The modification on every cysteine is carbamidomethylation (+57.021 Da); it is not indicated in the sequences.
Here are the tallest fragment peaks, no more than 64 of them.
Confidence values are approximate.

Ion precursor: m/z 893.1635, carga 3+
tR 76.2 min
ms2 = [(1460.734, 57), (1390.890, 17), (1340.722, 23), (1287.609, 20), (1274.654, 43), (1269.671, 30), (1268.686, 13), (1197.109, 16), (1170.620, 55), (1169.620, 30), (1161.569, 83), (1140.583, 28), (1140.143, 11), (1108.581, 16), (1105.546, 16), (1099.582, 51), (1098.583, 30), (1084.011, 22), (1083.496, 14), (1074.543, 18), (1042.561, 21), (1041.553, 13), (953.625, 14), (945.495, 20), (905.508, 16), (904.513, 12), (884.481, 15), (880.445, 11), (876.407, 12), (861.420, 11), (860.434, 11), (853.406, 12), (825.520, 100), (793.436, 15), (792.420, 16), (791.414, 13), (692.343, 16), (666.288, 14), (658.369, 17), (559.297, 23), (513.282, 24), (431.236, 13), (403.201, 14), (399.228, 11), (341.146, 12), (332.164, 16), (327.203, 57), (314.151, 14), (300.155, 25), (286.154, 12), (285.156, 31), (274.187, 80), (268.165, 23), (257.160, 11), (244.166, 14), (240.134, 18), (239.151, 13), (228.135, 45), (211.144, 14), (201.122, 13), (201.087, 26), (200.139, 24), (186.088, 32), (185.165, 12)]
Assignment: EAVVGEGTHFM(+15.99)IPIVQKPIIIDVR
Probability correct: 90%
Modifications: oxidation on M11 | Chemical formula: C122H201N31O34S | Monoisotopic mass: 2676.4673 Da | Precursor mass error: +0.5 ppm | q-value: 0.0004 | Source protein: Prohibitin (Phb1, D7FVV6) | Protein's organism: Ectocarpus siliculosus | Measured neutral mass: 2676.469 Da | Stretches of unproven order: E1-A2, G5-I12, P13-Q16, P18-D22, V23-R24
Peak labels:
m/z 274.187: y2
m/z 825.520: y7
m/z 953.625: y8
m/z 1390.890: y12
m/z 1140.143: y20^2
m/z 201.087: b2
m/z 300.155: b3
m/z 399.228: b4
m/z 1287.609: b12
m/z 257.160: y2-NH3
m/z 327.203: internal-AVVG

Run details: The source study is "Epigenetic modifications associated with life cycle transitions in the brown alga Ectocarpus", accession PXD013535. Source species: Ectocarpus siliculosus. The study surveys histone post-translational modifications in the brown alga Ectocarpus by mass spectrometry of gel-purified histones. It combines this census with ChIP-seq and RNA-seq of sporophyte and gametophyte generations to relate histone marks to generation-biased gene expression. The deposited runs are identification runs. Protease: trypsin. Fragmentation by HCD; spectra measured on Q Exactive HF-X.